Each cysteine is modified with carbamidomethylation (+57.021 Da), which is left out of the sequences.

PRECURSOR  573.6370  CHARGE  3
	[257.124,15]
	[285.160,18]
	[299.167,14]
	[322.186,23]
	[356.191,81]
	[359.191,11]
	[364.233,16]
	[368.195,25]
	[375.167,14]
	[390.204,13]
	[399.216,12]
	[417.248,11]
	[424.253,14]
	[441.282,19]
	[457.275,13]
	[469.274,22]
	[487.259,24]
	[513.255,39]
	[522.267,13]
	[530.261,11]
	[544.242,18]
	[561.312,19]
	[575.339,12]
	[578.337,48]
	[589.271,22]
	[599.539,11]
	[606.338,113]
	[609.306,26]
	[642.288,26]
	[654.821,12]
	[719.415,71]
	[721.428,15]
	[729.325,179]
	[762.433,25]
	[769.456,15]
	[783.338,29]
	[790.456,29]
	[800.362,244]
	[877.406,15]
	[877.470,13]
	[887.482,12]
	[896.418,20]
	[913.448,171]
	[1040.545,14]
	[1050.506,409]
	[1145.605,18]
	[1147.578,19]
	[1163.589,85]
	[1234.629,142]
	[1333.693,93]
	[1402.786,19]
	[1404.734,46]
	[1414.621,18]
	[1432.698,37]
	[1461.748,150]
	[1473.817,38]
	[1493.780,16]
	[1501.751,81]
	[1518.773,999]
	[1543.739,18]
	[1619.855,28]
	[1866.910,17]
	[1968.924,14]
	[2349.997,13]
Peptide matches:
1. SLGGAVAIHLASENSHR (0.99)
Modified residues: none
Molecular formula: C72H119N25O24
Precursor error: +1.9 ppm
Cleavages seen: 12 of 16
From protein: Protein ABHD13 (Abhd13, Q80UX8)
Species: Mus musculus
Measured neutral mass: 1717.889 Da
Residues the ladder does not order: S1-L2, N14-R17
Interpreted peaks: 513.255 y4, 642.288 y5, 729.325 y6, 800.362 y7, 913.448 y8, 1050.506 y9, 1163.589 y10, 1234.629 y11, 1333.693 y12, 1404.734 y13, 1461.748 y14, 1518.773 y15, 783.338 y7-NH3, 896.418 y8-NH3, 609.306 y11-NH3++, 1501.751 y15-NH3, 368.195 b5-H2O, 322.186 internal AIH, 364.233 internal IHL

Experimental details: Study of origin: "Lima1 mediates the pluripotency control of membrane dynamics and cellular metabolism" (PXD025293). Organism: Mus musculus. The sample: treatment: proximity-dependent biotinylation of Lima1 interactors; extract: anti-biotin antibody enrichment of biotinylated peptides. Digestion of the proteins employed trypsin. The experiment used timsTOF Pro as its mass spectrometer. Fragment m/z values are singly charged equivalents where a charge could be assigned, and as recorded otherwise.